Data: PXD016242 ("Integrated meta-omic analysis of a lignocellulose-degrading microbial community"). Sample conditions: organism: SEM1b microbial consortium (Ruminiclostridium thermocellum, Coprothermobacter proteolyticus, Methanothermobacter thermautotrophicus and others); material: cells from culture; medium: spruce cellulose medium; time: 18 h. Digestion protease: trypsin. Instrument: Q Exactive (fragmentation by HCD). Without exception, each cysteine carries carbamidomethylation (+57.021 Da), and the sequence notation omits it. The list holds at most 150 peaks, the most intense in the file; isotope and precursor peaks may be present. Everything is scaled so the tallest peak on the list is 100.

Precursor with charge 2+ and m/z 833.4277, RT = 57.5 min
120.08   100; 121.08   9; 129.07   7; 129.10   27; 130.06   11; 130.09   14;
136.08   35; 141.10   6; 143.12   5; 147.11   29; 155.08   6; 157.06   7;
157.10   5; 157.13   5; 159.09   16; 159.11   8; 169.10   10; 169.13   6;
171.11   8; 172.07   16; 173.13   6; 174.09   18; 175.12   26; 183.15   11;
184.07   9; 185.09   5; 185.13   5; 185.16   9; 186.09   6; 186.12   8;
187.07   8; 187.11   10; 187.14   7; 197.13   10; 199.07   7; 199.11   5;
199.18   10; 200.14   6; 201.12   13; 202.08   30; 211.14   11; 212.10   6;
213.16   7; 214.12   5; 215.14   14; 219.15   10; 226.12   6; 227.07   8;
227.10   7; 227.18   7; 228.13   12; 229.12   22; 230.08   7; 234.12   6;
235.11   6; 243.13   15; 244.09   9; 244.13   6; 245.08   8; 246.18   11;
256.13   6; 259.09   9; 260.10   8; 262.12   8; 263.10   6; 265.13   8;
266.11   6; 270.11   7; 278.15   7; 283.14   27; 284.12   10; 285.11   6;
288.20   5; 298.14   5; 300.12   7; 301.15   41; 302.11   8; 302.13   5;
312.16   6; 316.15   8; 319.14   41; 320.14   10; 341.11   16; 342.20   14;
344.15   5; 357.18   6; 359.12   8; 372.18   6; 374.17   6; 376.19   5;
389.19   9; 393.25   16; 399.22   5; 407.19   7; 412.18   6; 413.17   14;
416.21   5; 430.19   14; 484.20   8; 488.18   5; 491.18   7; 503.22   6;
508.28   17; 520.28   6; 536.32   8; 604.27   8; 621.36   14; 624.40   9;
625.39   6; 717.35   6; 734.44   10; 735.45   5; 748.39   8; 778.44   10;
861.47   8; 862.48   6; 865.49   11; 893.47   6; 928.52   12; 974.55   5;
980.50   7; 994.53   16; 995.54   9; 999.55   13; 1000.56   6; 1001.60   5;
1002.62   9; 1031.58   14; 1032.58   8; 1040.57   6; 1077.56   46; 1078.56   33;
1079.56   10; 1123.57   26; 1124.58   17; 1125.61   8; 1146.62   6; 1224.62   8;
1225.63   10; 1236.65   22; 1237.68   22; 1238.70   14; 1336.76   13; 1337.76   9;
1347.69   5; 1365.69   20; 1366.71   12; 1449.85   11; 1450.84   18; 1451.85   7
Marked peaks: 147.11 y1 +K; 246.18 y2 +V; 393.25 y3 +F; 508.28 y4 +D; 621.36 y5 +L; 734.44 y6 +L; 865.49 y7 +M; 994.53 y8 +E; 1123.57 y9 +Q(+0.98); 1236.65 y10 +L; 1365.69 y11 +E; 202.08 b2 +NS; 301.15 b3 +V; 430.19 b4 +E; 129.10 y1-H2O; 130.09 y1-NH3; 1347.69 y11-H2O; 184.07 b2-H2O; 283.14 b3-H2O; 284.12 b3-NH3; 412.18 b4-H2O; 413.17 b4-NH3; 174.09 a2; 298.14 internal SVE-H2O; 316.15 internal SVE; 342.20 internal VEL; 372.18 internal ELQ(+0.98); 374.17 internal EML; 376.19 internal LDF; 503.22 internal LQ(+0.98)EM; 120.08 immonium F; 121.08 immonium F isotope; 735.45 y6 isotope; 995.54 y8 isotope; 1124.58 y9 isotope; 1366.71 y11 isotope
Peptide matches:
- NSVELQ(+0.98)EMLLDFVK (0.99)
Modifications: deamidation on Q6 | Elemental formula: C74H120N16O25S | Mass error: +4.6 ppm | Share of listed intensity explained: 36% | Bond coverage: 12 of 13 | Stretches of unproven order: N1-S2